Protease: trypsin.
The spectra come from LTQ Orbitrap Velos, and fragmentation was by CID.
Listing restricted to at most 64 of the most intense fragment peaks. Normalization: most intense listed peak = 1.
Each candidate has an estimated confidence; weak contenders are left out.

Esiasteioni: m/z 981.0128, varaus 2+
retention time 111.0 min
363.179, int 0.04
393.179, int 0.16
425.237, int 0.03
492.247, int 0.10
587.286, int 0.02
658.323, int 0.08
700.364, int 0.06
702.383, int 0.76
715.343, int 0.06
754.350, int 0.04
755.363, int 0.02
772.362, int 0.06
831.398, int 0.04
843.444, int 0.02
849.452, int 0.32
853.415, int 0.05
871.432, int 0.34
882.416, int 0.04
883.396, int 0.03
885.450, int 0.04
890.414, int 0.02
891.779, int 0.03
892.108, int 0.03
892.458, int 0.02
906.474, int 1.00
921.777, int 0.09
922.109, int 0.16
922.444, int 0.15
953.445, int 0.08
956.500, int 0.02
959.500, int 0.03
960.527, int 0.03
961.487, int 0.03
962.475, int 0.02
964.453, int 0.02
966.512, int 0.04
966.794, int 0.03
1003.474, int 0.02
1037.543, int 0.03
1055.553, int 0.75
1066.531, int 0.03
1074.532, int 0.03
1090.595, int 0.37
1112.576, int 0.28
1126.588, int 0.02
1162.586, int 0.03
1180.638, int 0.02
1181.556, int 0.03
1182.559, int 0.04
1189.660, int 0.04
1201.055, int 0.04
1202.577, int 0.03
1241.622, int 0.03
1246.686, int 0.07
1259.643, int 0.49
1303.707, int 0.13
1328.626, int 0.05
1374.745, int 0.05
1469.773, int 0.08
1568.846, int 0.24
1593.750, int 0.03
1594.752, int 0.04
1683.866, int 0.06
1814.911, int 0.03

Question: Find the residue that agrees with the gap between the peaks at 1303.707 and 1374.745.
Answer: Measured gap 71.038 versus residue mass 71.037: a match to alanine (A).

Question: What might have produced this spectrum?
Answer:
1) GVVEAMAGGVLAGFPIVDMK [near certain, 99%]

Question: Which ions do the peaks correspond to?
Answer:
906.474  y8
702.383  y6
1055.553  b12
1259.643  b14
1090.595  y10
871.432  b10
849.452  y7
1112.576  b13
1568.846  b17
393.179  y3
1303.707  y13
492.247  y4
1469.773  b16
658.323  b7
1246.686  y12
772.362  b9
1683.866  b18
715.343  b8
853.415  b10-H2O
1374.745  y14
966.512  b11-H2O
1189.660  y11
754.350  b9-H2O
1037.543  b12-H2O
425.237  PIVD internal
1814.911  b19
959.500  y9-H2O
1241.622  b14-H2O
587.286  b6